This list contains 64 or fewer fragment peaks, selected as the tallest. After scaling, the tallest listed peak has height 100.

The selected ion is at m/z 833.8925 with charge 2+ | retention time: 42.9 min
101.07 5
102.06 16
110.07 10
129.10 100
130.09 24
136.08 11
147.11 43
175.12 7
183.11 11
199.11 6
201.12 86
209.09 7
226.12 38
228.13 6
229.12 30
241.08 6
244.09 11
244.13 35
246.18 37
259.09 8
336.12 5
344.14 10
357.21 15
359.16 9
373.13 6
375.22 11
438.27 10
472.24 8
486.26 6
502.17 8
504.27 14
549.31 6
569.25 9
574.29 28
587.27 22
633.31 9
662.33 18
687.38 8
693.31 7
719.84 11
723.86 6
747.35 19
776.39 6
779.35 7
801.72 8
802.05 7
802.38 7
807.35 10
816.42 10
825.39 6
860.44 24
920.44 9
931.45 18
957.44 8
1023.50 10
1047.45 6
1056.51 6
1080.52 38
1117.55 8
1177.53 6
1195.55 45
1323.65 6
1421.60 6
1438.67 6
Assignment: DLDKDGYLNEEEVK
ID confidence: 99%
Modifications: none; Formula: C71H111N17O29; Precursor mass error: -1.7 ppm; Matched intensity: 75%; Bonds covered: 13 of 13; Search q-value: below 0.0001; From protein: Reticulocalbin-3 (scf, Q9W0H8); Location: 256-269
Fragment matches:
m/z 102.06: imm(E)
m/z 129.10: y1-H2O
m/z 130.09: y1-NH3
m/z 136.08: imm(Y)
m/z 147.11: y1
m/z 201.12: a2
m/z 228.13: LN internal
m/z 229.12: b2
m/z 241.08: EE-H2O internal
m/z 244.09: NE internal
m/z 244.13: DK internal
m/z 246.18: y2
m/z 259.09: EE internal
m/z 336.12: DGY internal
m/z 344.14: b3
m/z 357.21: y3-H2O
m/z 359.16: DKD internal
m/z 373.13: NEE internal
m/z 375.22: y3
m/z 472.24: b4
m/z 504.27: y4
m/z 569.25: b5-H2O
m/z 587.27: b5
m/z 633.31: y5
m/z 662.33: y11^2
m/z 719.84: y12^2
m/z 747.35: y6
m/z 776.39: y13^2
m/z 779.35: a7
m/z 807.35: b7
m/z 860.44: y7
m/z 920.44: b8
m/z 1023.50: y8
m/z 1080.52: y9
m/z 1177.53: y10-H2O
m/z 1195.55: y10
m/z 1323.65: y11
m/z 1421.60: b12
m/z 1438.67: y12

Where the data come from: The sample originates from Drosophila melanogaster. The digest was prepared with trypsin. The mass spectrometer used was Q Exactive, with HCD as the fragmentation method.